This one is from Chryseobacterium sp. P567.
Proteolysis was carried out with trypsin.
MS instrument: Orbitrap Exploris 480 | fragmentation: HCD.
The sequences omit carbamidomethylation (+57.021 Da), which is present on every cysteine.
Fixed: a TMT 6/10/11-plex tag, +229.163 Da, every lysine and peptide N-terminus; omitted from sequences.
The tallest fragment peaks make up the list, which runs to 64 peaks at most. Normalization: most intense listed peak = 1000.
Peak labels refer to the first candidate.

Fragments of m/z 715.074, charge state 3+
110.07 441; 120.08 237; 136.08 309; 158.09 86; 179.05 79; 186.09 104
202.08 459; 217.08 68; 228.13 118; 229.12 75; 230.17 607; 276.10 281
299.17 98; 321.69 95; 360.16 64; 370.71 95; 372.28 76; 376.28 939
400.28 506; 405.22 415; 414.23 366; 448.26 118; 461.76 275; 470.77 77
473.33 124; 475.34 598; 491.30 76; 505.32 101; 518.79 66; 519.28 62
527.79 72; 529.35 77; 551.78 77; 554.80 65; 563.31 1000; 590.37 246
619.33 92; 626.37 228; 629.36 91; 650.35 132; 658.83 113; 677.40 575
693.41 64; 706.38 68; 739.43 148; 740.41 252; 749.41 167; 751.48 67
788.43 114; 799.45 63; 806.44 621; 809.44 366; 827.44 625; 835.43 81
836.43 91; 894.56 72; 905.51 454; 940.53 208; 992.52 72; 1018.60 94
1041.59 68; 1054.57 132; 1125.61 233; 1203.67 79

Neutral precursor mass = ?
2142.200 Da, where the mass equals 3 times (m/z − 1.00728).

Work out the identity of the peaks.
y1 376.28
y2 475.34
y3 590.37
y4 677.40
y5 806.44
y6 905.51
y7 1018.60
y9 1203.67
b2 400.28
b4 626.37
b5 740.41
b6 827.44
b7 940.53
b8 1054.57
b9 1125.61
y5-18 788.43
b6-18 809.44
a2 372.28
a6 799.45
int(NA-28) 158.09
int(NA) 186.09
int(ES) 217.08
int(IN) 228.13
int(VE) 229.12
int(INA) 299.17
tag ion 230.17

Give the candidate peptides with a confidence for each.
{"GIPENSINALVESDVK": 0.99}

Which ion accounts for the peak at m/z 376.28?
The ion at m/z 376.28 is y1, corresponding to the last residue (K), charge 1+.

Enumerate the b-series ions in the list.
b2, b4, b5, b6, b7, b8 and b9.